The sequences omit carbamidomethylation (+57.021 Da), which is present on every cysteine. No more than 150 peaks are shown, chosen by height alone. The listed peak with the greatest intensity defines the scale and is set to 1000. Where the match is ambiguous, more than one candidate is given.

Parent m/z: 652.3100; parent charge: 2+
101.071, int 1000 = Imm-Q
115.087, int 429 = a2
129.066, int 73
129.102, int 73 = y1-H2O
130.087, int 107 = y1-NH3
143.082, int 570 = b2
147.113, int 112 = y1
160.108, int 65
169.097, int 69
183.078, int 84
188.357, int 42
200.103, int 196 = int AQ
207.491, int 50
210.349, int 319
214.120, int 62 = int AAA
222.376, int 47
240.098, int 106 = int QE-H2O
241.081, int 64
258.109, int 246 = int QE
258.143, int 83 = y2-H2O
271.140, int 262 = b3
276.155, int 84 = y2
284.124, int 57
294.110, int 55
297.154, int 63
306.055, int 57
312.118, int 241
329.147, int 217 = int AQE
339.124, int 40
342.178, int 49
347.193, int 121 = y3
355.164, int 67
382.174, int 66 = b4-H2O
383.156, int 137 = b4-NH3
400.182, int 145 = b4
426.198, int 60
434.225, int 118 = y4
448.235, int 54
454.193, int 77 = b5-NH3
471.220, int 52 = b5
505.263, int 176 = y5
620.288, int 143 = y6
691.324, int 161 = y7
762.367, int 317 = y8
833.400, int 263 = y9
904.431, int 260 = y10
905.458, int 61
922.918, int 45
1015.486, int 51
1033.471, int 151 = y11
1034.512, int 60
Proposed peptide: AAQEAAAADASAEK
Confidence in the match: high
Elemental formula: C52H86N16O23
Calculated monoisotopic mass: 1302.6052 Da
Mass error: +0.2 ppm
Matched intensity: 76%
Bonds covered: 12 of 13
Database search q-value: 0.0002
Organism: Cupriavidus necator
Observed mass: 1302.605 Da
Stretches of unproven order: none

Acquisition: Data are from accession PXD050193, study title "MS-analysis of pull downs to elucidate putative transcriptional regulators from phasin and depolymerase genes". Sample organism: Cupriavidus necator H16. The sample: strain: Re2058/pCB113 (derived from H16); material: promoter pull-down eluate from crude protein extract; medium: mineral salts medium with canola oil and urea; treatment: promoter DNA pull-down. Cleavage enzyme: trypsin. Data were collected on Q Exactive HF. Multiply charged fragments may be listed at their singly charged m/z, since the data were charge-deconvoluted.